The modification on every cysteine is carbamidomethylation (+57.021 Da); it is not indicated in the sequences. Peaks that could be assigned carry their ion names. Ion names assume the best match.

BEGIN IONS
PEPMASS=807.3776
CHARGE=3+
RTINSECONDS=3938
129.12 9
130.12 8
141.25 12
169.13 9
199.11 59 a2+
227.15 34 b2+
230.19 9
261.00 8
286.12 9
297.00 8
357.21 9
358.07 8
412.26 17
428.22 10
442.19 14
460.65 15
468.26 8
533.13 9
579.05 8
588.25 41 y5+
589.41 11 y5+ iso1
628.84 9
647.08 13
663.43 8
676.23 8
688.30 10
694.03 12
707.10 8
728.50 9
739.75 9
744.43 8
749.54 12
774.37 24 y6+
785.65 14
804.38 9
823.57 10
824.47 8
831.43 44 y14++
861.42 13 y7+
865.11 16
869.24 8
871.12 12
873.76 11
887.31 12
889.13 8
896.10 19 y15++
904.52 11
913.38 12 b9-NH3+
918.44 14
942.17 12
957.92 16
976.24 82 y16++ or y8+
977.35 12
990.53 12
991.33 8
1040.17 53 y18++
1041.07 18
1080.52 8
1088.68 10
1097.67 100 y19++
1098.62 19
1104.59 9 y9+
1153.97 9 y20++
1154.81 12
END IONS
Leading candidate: ILDGACEGNLCIKDSWPGQMR
ID confidence: confident
Not ruled out: none close
Modifications: only the fixed ones
Molecular formula: C101H162N30O33S3
Precursor error: +1.1 ppm
Explained intensity: 49%
Cleavages seen: 9 of 20
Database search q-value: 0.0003
Species: Methylorubrum extorquens

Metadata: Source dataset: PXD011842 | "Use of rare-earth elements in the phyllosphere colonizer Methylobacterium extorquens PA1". Sampled organism(s): Methylorubrum extorquens PA1. The sample: strain: PA1; material: bacterial cells. Digest: trypsin. Peptides were fragmented with HCD and the spectra were recorded on Orbitrap Fusion. Low-resolution MS/MS; allow 0.5 m/z on fragment masses.